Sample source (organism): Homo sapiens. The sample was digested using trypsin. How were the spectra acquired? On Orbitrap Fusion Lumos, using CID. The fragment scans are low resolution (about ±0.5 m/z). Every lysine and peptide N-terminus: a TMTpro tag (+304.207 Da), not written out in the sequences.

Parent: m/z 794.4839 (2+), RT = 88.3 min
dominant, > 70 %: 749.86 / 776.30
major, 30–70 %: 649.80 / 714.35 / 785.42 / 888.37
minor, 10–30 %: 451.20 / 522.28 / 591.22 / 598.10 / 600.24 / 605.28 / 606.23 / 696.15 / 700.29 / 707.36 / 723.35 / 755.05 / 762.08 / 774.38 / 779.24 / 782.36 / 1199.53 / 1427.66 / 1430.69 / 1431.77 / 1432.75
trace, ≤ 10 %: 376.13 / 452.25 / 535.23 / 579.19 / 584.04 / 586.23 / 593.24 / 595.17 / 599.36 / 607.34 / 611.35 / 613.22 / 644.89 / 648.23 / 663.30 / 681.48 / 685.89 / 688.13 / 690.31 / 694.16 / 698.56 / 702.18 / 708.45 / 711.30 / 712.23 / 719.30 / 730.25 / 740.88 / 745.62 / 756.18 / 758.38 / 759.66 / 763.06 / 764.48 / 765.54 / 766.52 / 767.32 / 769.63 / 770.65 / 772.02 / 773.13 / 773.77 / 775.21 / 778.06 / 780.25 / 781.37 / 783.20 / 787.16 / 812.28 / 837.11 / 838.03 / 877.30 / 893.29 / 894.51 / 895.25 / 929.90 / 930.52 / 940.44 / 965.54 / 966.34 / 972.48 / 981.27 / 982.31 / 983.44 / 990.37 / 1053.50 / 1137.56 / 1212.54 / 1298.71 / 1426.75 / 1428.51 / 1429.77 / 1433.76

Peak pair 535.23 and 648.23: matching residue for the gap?
Difference 113.00, in line with leucine or isoleucine (L/I) (residue mass 113.08).

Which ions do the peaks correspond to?
451.20	y1
452.25	y1 isotope
535.23	b2
598.10	y2
648.23	b3
711.30	y3
758.38	b4-H2O
776.30	b4
785.42	prec-H2O++
812.28	y4
877.30	b5
940.44	y5
972.48	b6-H2O
990.37	b6
1053.50	y6
1137.56	b7

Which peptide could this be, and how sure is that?
TEIQTLFK
Posterior probability: 99%

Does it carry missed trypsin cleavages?
None were missed.

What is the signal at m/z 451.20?
Identity of m/z 451.20: y1 - the last residue (K), charge 1+.